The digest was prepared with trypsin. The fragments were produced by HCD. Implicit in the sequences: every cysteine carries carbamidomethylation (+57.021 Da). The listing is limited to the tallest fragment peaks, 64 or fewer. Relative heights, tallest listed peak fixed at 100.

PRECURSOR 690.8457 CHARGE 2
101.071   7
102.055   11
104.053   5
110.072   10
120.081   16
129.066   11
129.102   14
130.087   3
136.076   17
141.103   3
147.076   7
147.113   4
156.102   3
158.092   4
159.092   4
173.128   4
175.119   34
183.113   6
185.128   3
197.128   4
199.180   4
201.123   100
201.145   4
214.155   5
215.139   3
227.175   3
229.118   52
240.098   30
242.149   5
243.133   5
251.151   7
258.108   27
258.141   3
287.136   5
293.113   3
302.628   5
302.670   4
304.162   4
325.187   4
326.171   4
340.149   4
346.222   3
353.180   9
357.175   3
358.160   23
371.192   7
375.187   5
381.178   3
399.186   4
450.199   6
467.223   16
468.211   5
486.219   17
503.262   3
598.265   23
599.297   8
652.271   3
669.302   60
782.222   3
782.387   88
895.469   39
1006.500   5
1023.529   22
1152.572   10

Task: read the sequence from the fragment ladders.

The uncharged mass of the precursor at m/z 690.8457 (2+) is 1379.677 Da.

y series, C-terminal end first, starting from the mass of water plus a proton (19.018):
y1 175.119: +156.101 = R
y2 304.162: +129.043 = E
y3 467.223: +163.061 = Y
y4 598.265: +131.042 = M
y5 669.302: +71.037 = A
y6 782.387: +113.085 = L/I
y7 895.469: +113.082 = L/I
y8 1023.529: +128.060 = Q
y9 1152.572: +129.043 = E
From the last y ion to the intact peptide (MH+): 228.11 = a gap that could be D + L/I, or E + V, or M + P

With a proton (1.007) as the starting point, the b ladder from the N-terminus reads:
b2 229.118: +228.111 = a gap that could be D + L/I, or E + V, or M + P
b3 358.160: +129.042 = E
b4 486.219: +128.059 = Q
b5 599.297: +113.078 = L/I

What the steps support is {228.111}EQLLAMYER; they leave the rest open. Leu and Ile weigh the same, so both are written L.

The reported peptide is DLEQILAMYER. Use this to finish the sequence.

DL accounts for the 228.111 gap (calc. 228.111).
The whole peptide comes to 1379.676 Da, against 1379.677 measured.

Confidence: almost certain, 99%
Annotation:
- a2, 201.123
- y6, 782.387
- y5, 669.302
- b2, 229.118
- y7, 895.469
- y1, 175.119
- int(EQ-H2O), 240.098
- int(EQ), 258.108
- b3, 358.160
- y4, 598.265
- y8, 1023.529
- imm. Y, 136.076
- b4, 486.219
- y3, 467.223
- imm. E, 102.055
- y9, 1152.572
- int(LEQ-H2O), 353.180
- b5, 599.297
- imm. Q, 101.071
- int(LEQ), 371.192
- y3-NH3, 450.199
- y8-NH3, 1006.500
- y2-NH3, 287.136
- int(QI-CO), 214.155
- int(QI), 242.149
- imm. M, 104.053
- b4-H2O, 468.211
- int(LE), 243.133
- int(IL-CO), 199.180
- b3-H2O, 340.149
- y2, 304.162
- y1-NH3, 158.092
- int(YE), 293.113
- y5-NH3, 652.271
- y8-H2O 2+, 503.262
- int(IL), 227.175
- int(LE-CO), 215.139
- int(LA), 185.128